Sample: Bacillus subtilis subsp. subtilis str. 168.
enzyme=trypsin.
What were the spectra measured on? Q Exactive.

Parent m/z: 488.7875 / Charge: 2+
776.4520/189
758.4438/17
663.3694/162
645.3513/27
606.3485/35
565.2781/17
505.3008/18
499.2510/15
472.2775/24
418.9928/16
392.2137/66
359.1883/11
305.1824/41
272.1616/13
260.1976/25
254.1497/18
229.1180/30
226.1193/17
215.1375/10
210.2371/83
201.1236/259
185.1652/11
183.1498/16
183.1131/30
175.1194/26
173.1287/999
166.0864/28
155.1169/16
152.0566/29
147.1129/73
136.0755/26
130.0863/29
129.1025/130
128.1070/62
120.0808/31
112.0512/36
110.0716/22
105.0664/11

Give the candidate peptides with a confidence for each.
SILGTISSAK, 99%

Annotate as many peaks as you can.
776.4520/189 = y8
758.4438/17 = y8-18
663.3694/162 = y7
645.3513/27 = y7-18
606.3485/35 = y6
565.2781/17 = unassigned
505.3008/18 = y5
499.2510/15 = unassigned
472.2775/24 = b5
418.9928/16 = unassigned
392.2137/66 = y4
359.1883/11 = unassigned
305.1824/41 = y3
272.1616/13 = internal LGT
260.1976/25 = unassigned
254.1497/18 = internal LGT-18
229.1180/30 = unassigned
226.1193/17 = unassigned
215.1375/10 = internal TI
210.2371/83 = unassigned
201.1236/259 = b2
185.1652/11 = unassigned
183.1498/16 = unassigned
183.1131/30 = b2-18
175.1194/26 = unassigned
173.1287/999 = a2
166.0864/28 = unassigned
155.1169/16 = unassigned
152.0566/29 = unassigned
147.1129/73 = y1
136.0755/26 = unassigned
130.0863/29 = y1-17
129.1025/130 = y1-18
128.1070/62 = unassigned
120.0808/31 = unassigned
112.0512/36 = unassigned
110.0716/22 = unassigned
105.0664/11 = unassigned

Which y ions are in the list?
y1, y3, y4, y5, y6, y7 and y8.

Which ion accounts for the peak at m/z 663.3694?
m/z 663.3694 is labelled y7, which refers to the last 7 residues (GTISSAK), charge 1+.